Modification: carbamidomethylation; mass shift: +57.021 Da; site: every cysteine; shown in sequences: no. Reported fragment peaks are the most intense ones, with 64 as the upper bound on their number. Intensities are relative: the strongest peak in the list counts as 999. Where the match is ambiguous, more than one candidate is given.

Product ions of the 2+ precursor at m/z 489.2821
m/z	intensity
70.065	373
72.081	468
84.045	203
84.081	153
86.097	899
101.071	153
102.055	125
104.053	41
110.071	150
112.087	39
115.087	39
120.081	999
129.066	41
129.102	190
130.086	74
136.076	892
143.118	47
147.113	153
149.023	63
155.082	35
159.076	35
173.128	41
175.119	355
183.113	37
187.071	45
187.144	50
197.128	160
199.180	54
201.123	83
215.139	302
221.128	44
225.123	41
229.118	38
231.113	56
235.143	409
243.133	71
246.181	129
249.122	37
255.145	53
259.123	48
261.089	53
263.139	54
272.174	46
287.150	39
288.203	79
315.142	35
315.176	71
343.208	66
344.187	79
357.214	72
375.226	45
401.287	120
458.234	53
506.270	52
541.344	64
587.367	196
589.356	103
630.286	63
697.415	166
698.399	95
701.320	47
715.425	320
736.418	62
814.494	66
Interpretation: YVQWLIR, confident, 99%
Calculated mass: 976.5494 Da
Explained intensity: 48%
Bonds covered: 6 of 6
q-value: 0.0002
Ions assigned:
- 175.119: y1 +R
- 288.203: y2 +I
- 401.287: y3 +L
- 587.367: y4 +W
- 715.425: y5 +Q
- 814.494: y6 +V
- 263.139: b2 +YV
- 698.399: y5-NH3
- 235.143: a2
- 287.150: int(QW-CO)
- 315.142: int(QW)
- 72.081: imm(V)
- 84.045: imm(Q-NH3)
- 86.097: imm(L/I)
- 101.071: imm(Q)
- 112.087: imm(R-NH3)
- 136.076: imm(Y)

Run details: The sample was prepared from Schistosoma mansoni. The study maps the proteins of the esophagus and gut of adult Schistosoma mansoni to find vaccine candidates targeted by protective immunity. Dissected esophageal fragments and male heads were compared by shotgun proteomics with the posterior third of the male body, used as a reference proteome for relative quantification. Conditions of this sample: material: male head; time: adult, 45 days after mouse infection; sex: male. The sample was digested using trypsin.